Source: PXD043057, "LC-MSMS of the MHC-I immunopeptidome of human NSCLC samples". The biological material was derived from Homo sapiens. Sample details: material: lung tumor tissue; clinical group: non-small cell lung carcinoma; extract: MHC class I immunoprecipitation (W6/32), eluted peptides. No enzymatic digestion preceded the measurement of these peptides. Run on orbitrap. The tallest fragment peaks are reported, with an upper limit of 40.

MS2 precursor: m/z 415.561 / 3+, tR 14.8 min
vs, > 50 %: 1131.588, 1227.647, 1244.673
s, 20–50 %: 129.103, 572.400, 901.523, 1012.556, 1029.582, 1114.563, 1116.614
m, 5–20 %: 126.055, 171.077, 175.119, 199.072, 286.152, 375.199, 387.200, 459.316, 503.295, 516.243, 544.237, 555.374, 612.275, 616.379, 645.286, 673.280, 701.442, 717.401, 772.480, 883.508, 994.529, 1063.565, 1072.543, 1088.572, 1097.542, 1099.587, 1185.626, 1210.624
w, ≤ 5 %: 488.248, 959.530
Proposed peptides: {"REEEEKRRL": "85%", "REEEERIKR": "5%"}
Modifications: none; Molecular formula: C50H89N19O18; Calculated mass: 1243.6633 Da; Share of listed intensity explained: 29%; Bond coverage: 4 of 8; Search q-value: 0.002; From protein: Caldesmon (CALD1, Q05682); Residues: 596-604; Taxon: Homo sapiens; Order not fixed by the main ion series: K6-L9
Matched peaks, taking the likeliest candidate:
b2: 286.15
a3: 387.20
a4: 516.24
b4: 544.24
y4-NH3: 555.37
y4: 572.40
a5: 645.29
b5: 673.28
y5: 701.44
y7: 959.53
y8: 1088.57
p: 1244.67